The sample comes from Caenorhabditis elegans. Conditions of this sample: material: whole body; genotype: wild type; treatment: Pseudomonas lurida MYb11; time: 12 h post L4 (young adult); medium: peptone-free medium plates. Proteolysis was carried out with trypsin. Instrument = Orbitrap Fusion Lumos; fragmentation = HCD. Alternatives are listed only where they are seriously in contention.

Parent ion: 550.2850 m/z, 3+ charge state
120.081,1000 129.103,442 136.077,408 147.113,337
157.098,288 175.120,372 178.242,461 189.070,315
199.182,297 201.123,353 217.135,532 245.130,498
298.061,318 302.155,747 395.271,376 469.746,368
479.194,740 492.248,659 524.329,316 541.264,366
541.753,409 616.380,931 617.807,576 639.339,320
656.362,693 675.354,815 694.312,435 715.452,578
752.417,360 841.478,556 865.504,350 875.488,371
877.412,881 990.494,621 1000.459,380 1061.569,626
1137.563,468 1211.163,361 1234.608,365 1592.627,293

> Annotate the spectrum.
147.113 is y1+, 675.354 is y5+, 877.412 is y7+, 990.494 is y8+, 1234.608 is y10+, 617.807 is y10++, 189.070 is b2+, 302.155 is b3+, 1137.563 is b10+, 129.103 is y1-H2O+, 841.478 is b8-H2O+, 120.081 is imm. F, 136.077 is imm. Y

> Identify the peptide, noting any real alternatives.
MGLIPFISDYHVEK [0.99]

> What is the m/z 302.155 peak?
The peak at m/z 302.155 comes from b3+, that is, the first 3 residues (MGL), charge 1+.

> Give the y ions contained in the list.
y1, y5, y7, y8 and y10.